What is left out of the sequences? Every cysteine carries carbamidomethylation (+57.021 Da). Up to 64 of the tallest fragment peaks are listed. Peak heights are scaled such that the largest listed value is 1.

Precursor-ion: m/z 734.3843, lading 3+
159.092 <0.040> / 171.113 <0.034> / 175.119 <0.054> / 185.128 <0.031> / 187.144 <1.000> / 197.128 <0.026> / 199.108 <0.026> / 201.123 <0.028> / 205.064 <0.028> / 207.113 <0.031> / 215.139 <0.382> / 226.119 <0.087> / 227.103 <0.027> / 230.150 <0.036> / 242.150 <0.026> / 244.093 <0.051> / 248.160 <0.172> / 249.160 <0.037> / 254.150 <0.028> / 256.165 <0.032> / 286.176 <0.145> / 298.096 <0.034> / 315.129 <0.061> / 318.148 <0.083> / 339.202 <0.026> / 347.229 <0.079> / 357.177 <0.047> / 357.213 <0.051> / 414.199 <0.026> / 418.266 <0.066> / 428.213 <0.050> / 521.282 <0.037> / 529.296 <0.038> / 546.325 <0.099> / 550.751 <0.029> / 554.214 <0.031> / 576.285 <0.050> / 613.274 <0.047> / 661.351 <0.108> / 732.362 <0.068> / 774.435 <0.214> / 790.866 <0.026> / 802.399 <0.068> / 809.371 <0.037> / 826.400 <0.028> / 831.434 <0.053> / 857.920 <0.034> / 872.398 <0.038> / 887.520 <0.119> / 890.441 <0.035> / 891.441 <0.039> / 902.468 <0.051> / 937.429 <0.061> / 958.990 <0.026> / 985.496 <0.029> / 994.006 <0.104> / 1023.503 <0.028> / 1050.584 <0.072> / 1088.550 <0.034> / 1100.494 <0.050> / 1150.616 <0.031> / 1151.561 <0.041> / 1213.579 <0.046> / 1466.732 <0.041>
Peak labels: int. AV = 171.113; int. LA = 185.128; a2+ = 187.144; b2-H2O+ = 197.128; y4-NH3++ = 201.123; b2+ = 215.139; y2-H2O+ = 230.150; int. LQ = 242.150; int. DQ = 244.093; y2+ = 248.160; int. LAA = 256.165; b3+ = 286.176; int. HC = 298.096; int. DQA = 315.129; b4-H2O+ = 339.202; y3+ = 347.229; int. LDQ = 357.177; b4+ = 357.213; int. DQAV = 414.199; y4+ = 418.266; int. LDQA = 428.213; y5-NH3+ = 529.296; y5+ = 546.325; int. QHCQ = 554.214; b10++ = 576.285; y6+ = 661.351; y7+ = 774.435; y13++ = 802.399; y14-NH3++ = 857.920; y8+ = 887.520; y17-NH3++ = 985.496; y17++ = 994.006; b9+ = 1023.503; y9+ = 1050.584; b10+ = 1151.561; y12+ = 1466.732
First choice: TLAALQHCQQYILDQAVTK (near certain, 99%)
Chemical formula: C96H157N27O30S
Error: +0.0 ppm
Explained intensity: 75%
Cleavages seen: 14 of 18
Protein match: Exported protein (VSAL_I0883, B6EHY9)
Location: 323-341
Observed mass: 2200.131 Da
Residues the ladder does not order: T1-L2, L5-Q6, C8-Q9, T18-K19

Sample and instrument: The biological material was derived from Aliivibrio salmonicida LFI1238. Recorded for this sample: strain: LFI1238; medium: minimal medium with 1% beta-chitin as sole carbon source; time: mid-exponential phase. For digestion, trypsin was used. Acquired on Q Exactive with HCD.